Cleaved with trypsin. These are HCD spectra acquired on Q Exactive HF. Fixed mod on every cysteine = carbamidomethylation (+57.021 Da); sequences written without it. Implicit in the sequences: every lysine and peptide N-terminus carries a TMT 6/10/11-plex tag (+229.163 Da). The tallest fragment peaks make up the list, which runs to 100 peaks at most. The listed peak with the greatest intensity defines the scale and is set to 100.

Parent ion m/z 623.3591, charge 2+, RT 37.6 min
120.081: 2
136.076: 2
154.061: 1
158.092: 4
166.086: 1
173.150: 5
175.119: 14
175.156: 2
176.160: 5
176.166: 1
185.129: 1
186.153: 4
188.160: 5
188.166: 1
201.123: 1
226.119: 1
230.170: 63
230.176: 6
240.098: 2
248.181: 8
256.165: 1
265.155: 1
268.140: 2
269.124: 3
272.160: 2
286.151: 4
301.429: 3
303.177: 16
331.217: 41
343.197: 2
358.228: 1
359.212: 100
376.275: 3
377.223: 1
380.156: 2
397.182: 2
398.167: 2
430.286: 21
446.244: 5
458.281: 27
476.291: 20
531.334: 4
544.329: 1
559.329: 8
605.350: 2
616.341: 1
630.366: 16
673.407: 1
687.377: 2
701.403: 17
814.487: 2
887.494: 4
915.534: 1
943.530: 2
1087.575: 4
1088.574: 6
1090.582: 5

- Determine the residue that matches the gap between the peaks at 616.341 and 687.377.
  The interval measures 71.036 and matches alanine (A), residue mass 71.037.

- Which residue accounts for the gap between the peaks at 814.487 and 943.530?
  Observed 129.043, residue mass 129.043, matched to glutamate (E).

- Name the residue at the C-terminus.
  Arginine, symbol R.

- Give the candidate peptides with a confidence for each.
  ESLAAIEQR
P(correct): 0.90

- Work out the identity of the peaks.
  b1 359.21 | cleaved tag 230.17 | a1 331.22 | b5 701.40 | b4 630.37 | y2 303.18 | y1 175.12 | b3 559.33 | b2 446.24 | y8 887.49 | y1-NH3 158.09 | y2-NH3 286.15 | a3 531.33 | internal-SLAA 343.20 | b6 814.49 | internal-SLA 272.16 | b7 943.53 | y6 687.38 | internal-LAA 256.17 | y5 616.34 | internal-SL 201.12 | a5 673.41 | internal-LA 185.13 | a7 915.53

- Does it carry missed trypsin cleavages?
  No missed sites.

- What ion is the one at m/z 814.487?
  m/z 814.487 is assigned as b6, that is, the first 6 residues (ESLAAI), charge 1+.

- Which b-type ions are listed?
  b1, b2, b3, b4, b5, b6 and b7.

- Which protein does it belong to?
  Sodium channel protein type 4 subunit alpha (Scn4a, Q9ER60), residues 23 to 31 (not unique: other genes encoding it, 1).